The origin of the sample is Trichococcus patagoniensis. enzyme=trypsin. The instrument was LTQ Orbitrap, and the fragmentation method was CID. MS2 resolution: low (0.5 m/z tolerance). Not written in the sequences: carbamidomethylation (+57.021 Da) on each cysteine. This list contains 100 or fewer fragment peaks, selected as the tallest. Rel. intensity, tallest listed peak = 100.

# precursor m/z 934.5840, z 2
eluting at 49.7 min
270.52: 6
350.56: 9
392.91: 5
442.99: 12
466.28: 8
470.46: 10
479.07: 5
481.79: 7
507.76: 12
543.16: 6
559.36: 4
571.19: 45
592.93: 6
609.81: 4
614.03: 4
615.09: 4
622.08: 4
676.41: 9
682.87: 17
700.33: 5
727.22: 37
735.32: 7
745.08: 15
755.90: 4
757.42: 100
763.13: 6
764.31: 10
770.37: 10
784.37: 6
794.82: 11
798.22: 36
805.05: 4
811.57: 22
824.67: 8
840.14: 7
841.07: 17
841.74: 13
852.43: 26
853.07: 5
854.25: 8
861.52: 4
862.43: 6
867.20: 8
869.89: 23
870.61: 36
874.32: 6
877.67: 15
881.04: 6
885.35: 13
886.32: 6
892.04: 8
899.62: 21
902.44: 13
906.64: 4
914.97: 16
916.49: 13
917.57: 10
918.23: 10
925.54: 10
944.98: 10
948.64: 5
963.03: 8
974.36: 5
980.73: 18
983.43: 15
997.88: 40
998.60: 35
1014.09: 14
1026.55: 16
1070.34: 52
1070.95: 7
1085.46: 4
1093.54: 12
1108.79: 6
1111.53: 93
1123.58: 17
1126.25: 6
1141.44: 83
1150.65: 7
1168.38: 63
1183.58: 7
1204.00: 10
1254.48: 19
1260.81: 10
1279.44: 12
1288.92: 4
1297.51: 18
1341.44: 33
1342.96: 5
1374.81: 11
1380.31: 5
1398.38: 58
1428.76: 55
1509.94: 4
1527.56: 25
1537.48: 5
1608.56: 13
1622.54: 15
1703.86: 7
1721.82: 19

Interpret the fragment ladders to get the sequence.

The precursor has m/z 934.5840 and charge 2+, which gives a neutral mass of 1867.153 Da.

The y series is read from the C-terminus and starts from water plus a proton (19.018):
y(n) 571.19: +552.17 = unidentified residues
y(n) 700.33: +129.14 = E
y(n) 757.42: +57.09 = G
y(n) 870.61: +113.19 = L/I
y(n) 983.43: +112.82 = L/I
y(n) 1070.34: +86.91 = S
y(n) 1141.44: +71.10 = A
y(n) 1254.48: +113.04 = L/I
y(n) 1341.44: +86.96 = S
y(n) 1428.76: +87.32 = S
y(n) 1527.56: +98.80 = V
Delta (MH+ - last y): 340.60 = unidentified residues

b series from the N-terminal end, starting value H+ (1.007):
b(n) 614.03: +613.02 = unidentified residues
b(n) 727.22: +113.19 = L/I
b(n) 798.22: +71.00 = A
b(n) 885.35: +87.13 = S
b(n) 998.60: +113.25 = L/I
b(n) 1111.53: +112.93 = L/I
b(n) 1168.38: +56.85 = G
b(n) 1297.51: +129.13 = E
b(n) 1398.38: +100.87 = T
b(n) 1608.56: +210.18 = a gap (could be L/I + P, in either order)
b(n) 1721.82: +113.26 = L/I
Delta (MH+ - H2O - last b): 128.33 = K/Q

Combined: {340.60}VSSLASLLGET{210.18}L(K/Q). These steps give only the mass of each gap. L stands for leucine or isoleucine, which have the same mass.

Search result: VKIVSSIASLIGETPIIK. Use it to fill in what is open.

The gap of 340.60 is VKI, calculated 340.247.
The gap of 210.18 is PI, calculated 210.137.
The whole peptide comes to 1867.139 Da, against 1867.153 measured.

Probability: 0.99
Peaks accounted for:
  757.42 y7
  1111.53 b11
  1141.44 y11
  1168.38 b12
  1398.38 b14
  1428.76 y14
  1070.34 y10
  571.19 y5
  727.22 b7
  798.22 b8
  870.61 y8
  998.60 b10
  1341.44 y13
  852.43 y8-H2O or b17-H2O++
  1527.56 y15
  1254.48 y12
  1721.82 b17
  1297.51 b13
  983.43 y9
  1608.56 b16
  885.35 b9
  1093.54 b11-H2O
  1279.44 b13-H2O
  442.99 b9++
  764.31 y15++
  770.37 a8
  925.54 prec-H2O++
  867.20 b9-H2O
  1703.86 b17-H2O
  1150.65 b12-H2O
  886.32 b9 isotope
  700.33 y6
  614.03 b6